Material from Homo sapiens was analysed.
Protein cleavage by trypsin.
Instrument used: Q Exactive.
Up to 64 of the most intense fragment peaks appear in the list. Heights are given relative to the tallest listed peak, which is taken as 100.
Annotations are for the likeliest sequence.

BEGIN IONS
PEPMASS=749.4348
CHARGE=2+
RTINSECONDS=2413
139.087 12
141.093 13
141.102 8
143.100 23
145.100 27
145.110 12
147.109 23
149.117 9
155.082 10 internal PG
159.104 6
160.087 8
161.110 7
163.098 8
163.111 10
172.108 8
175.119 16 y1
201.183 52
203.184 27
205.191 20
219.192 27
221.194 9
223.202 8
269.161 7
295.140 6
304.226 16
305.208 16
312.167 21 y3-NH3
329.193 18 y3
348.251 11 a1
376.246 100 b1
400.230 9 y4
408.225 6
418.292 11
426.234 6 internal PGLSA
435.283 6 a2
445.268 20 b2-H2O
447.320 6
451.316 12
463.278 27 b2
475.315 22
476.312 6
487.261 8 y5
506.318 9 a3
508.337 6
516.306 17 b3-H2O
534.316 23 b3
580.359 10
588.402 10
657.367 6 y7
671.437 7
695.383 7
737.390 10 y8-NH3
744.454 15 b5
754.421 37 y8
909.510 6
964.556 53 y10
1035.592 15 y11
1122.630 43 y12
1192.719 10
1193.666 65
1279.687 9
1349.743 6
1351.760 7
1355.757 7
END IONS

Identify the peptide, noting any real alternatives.
(itraq8)-ASAPLPGLSAPGR (secure)